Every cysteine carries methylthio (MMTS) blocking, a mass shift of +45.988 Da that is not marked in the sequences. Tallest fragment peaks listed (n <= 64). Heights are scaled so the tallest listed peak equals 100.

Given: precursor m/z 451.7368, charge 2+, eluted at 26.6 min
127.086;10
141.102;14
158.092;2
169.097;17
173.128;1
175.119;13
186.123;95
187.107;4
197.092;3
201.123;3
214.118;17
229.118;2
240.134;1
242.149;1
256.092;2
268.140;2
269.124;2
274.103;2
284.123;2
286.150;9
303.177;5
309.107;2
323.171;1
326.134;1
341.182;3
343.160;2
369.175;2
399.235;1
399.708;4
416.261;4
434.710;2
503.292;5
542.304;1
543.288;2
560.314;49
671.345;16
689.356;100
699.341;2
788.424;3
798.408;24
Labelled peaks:
y(1)-NH3 158.092
int(SI-CO) 173.128
y(1) 175.119
a(2) 186.123
b(2)-NH3 197.092
int(SI) 201.123
b(2) 214.118
int(VE) 229.118
int(IQ) 242.149
int(EGS-H2O) 256.092
int(EGS) 274.103
y(2)-NH3 286.150
y(2) 303.177
b(3)-NH3 326.134
b(3) 343.160
y(3)-NH3 399.235
y(3) 416.261
y(4) 503.292
y(5)-H2O 542.304
y(5)-NH3 543.288
y(5) 560.314
y(6)-H2O 671.345
y(6) 689.356
y(7) 788.424
Top candidate: NVEGSIQR (confident)
Calculated monoisotopic mass: 901.4617 Da
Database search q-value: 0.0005
Taxon: Marchantia polymorpha
Neutral mass: 901.459 Da

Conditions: The material is from Marchantia polymorpha. Cleaved with trypsin. Instrument = Orbitrap Exploris 480; fragmentation = HCD.